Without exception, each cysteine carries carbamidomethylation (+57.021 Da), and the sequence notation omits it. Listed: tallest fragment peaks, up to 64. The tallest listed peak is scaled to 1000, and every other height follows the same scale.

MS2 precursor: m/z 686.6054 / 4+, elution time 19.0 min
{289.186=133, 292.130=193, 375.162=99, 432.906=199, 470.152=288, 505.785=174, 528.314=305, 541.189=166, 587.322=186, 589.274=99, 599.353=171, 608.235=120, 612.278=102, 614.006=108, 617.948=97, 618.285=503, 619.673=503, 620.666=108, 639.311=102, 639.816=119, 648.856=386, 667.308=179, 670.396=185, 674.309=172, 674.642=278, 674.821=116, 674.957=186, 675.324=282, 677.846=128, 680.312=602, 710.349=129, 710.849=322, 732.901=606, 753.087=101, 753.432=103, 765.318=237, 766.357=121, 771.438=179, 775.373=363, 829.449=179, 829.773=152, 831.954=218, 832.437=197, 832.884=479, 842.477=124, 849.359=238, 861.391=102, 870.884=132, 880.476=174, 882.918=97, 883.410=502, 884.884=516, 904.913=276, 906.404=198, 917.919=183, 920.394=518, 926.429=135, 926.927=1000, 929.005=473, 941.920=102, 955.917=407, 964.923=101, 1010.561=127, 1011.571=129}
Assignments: 432.906 y12^3, 470.152 b4-18, 541.189 b5-18, 587.322 y17^3, 619.673 y18^3, 648.856 y12^2, 732.901 y14^2, 831.954 y16^2, 880.476 y17^2, 929.005 y18^2
Peptide: EENDALSKPPPTPAPALGREPVSQSR (confidence 0.60)
Neutral mass: 2742.392 Da

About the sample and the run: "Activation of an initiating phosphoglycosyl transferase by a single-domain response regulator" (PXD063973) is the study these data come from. This sample is of Myxococcus xanthus DK 1622 origin. Cells grown exponentially in 1% CTT broth; whole-cell SLS lysis, trypsin digest and DIA, or biotin labelling, streptavidin pull-down and on-bead digest with DDA; nanoLC C18, Orbitrap Exploris 480, HCD. Recorded for this sample: strain: DK1622 background; material: cells. Proteolytic enzyme: trypsin. Data were collected with HCD fragmentation on Orbitrap Exploris 480.